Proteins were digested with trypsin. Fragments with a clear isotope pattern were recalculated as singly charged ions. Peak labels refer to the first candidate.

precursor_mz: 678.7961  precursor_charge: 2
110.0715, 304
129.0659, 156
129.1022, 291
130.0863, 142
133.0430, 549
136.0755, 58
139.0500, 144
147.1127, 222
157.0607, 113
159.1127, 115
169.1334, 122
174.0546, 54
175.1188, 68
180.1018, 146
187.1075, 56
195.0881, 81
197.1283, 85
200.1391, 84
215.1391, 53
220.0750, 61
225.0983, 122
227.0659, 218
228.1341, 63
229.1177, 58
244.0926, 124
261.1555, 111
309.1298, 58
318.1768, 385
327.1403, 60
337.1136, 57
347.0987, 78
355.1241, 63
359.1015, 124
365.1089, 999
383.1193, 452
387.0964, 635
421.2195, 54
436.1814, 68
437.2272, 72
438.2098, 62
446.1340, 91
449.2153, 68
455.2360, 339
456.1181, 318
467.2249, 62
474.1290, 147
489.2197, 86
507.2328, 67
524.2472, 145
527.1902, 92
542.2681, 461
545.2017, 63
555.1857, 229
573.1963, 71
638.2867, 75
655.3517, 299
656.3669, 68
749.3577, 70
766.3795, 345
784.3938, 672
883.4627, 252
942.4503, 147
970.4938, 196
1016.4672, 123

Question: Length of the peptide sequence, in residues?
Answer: A total of 12 residues.

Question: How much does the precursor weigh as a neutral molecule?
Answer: Multiplying (m/z − 1.00728) by 2 gives a neutral mass of 1355.578 Da.

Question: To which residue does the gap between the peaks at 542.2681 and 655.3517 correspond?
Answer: The step is 113.0836; leucine or isoleucine (L/I) has residue mass 113.0841 and matches it.

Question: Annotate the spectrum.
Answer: y1 = 147.11, y2 = 261.16, y3 = 318.18, y4 = 455.24, y5 = 542.27, y6 = 655.35, y7 = 784.39, y8 = 883.46, y9 = 970.49, b2 = 227.07, b3 = 387.10, b4 = 474.13, b5 = 573.20, y1-H2O = 129.10, y1-NH3 = 130.09, y4-H2O = 437.23, y4-NH3 = 438.21, y7-H2O = 766.38, b4-H2O = 456.12, b5-H2O = 555.19, a3 = 359.10, a4 = 446.13, a5 = 545.20, int. SV-CO = 159.11, int. SV = 187.11, int. HG = 195.09, int. SH = 225.10, int. VE = 229.12, int. HGN = 309.13, int. ELSH = 467.22, Imm-H = 110.07, Imm-C(cam) = 133.04

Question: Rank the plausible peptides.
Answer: (pyro)-QDC(cam)SVELSHGNK
Match confidence: very strong

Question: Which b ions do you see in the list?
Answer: b2, b3, b4 and b5.

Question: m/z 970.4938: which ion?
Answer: Assignment for m/z 970.4938: y9, i.e. the last 9 residues (SVELSHGNK), charge 1+.

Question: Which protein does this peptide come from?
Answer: Aprataxin and PNK-like factor isoform X1 (LOC118272917, A0A9R0D9T6, Spodoptera frugiperda), residues 76 to 87 (not unique: other genes encoding it, 1).

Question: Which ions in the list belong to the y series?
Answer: y1, y2, y3, y4, y5, y6, y7, y8 and y9.